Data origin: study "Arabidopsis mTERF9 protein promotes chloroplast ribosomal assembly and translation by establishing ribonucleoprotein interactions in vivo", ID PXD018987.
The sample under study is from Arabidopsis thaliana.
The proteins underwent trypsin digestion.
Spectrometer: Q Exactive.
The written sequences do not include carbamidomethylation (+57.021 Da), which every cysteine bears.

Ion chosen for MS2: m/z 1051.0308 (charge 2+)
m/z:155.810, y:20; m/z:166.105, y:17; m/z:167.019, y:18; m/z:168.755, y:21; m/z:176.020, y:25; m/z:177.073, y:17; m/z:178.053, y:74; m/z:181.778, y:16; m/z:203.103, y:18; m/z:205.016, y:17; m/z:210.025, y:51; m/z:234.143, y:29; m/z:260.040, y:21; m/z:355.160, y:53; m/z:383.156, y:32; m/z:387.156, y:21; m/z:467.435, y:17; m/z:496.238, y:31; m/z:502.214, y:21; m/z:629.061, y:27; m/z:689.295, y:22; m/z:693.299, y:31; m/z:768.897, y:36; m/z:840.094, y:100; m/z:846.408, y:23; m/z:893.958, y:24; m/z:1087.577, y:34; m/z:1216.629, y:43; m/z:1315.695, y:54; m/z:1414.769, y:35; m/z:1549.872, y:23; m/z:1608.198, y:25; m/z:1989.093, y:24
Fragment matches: 502.214 b5, 846.408 y8, 1087.577 y10, 1216.629 y11, 1315.695 y12, 1414.769 y13
Peptide call: SVEDANAVVEKLNGNTVEGR
Confidence: 0.90
Chemical formula: C86H145N27O34 | Calculated mass: 2100.0447 Da | Observed mass: 2100.047 Da